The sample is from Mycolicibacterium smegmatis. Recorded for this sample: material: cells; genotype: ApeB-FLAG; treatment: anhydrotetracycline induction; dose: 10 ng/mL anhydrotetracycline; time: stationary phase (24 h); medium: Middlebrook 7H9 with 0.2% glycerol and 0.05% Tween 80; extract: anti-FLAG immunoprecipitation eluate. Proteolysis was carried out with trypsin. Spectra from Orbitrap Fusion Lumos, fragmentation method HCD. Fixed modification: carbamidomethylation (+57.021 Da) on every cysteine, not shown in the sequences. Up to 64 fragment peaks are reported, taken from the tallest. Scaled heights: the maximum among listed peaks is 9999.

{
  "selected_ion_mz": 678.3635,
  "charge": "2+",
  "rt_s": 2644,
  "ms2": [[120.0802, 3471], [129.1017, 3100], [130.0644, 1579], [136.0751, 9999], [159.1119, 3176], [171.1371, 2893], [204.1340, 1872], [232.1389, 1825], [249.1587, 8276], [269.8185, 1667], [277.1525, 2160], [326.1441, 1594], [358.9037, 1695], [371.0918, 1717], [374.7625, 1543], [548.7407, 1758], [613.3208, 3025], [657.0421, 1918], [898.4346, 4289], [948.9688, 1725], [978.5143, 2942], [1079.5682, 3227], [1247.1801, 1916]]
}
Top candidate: LYTGTGAFEVIGK (confidence 90%)
PTMs: none | Molecular formula: C63H98N14O19 | Monoisotopic mass: 1354.7133 Da | Precursor mass error: -0.6 ppm | Matched intensity: 57% | Bond coverage: 3 of 12 | Protein: Protein-export membrane protein SecF (secF, I7G111) | Protein positions: 48-60 | Species: Mycolicibacterium smegmatis | Observed mass: 1354.712 Da | Order taken from the database: L1-Y2, G4-I11, G12-K13
Marked peaks: [(120.08, "imm F"), (129.10, "y1-H2O"), (136.08, "imm Y"), (204.13, "y2"), (249.16, "a2"), (277.15, "b2"), (613.32, "y12-NH3^2+"), (978.51, "y10"), (1079.57, "y11")]